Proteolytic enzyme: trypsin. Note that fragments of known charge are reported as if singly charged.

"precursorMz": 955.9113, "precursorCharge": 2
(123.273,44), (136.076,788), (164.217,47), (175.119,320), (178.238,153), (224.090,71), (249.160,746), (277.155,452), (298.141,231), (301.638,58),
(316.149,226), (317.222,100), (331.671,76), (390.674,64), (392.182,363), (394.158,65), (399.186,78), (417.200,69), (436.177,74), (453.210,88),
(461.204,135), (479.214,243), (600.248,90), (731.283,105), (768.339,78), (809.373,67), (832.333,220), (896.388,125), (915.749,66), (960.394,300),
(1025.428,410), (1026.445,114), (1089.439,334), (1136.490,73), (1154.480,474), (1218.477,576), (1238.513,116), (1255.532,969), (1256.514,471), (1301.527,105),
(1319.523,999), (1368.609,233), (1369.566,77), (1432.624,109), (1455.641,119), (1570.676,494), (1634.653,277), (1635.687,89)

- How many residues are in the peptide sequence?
  Residue count: 15.

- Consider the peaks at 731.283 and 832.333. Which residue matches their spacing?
  The interval measures 101.050 and matches threonine (T), residue mass 101.048.

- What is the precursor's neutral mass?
  1909.808 Da, found by subtracting 1.00728 from the m/z and multiplying the difference by 2.

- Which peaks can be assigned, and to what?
  y1 +R = 175.119 | y3 +YD = 453.210 | y4 +M[Oxidation] = 600.248 | y5 +M = 731.283 | y6 +T = 832.333 | y7 +Q = 960.394 | y8 +E = 1089.439 | y9 +E = 1218.477 | y10 +T = 1319.523 | y11 +L = 1432.624 | y13 +DS = 1634.653 | b2 +YL = 277.155 | b3 +D = 392.182 | b4 +S = 479.214 | y3-NH3 = 436.177 | y6-CH4SO = 768.339 | y9-CH4SO = 1154.480 | y10-CH4SO = 1255.532 | y10-H2O = 1301.527 | y11-CH4SO = 1368.609 | y12-CH4SO = 1455.641 | y13-CH4SO = 1570.676 | b4-H2O = 461.204 | a2 = 249.160 | internal LDS-H2O = 298.141 | internal LDS = 316.149 | internal DSLT = 417.200 | Imm-Y = 136.076

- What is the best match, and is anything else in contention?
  {"YLDSLTEEQTMM[Oxidation]YDR": "90%", "YLDSLTEEQTM[Oxidation]MYDR": "10%"}

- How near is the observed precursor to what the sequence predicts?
  The m/z calculates to 955.9110, so the error is +0.3 ppm.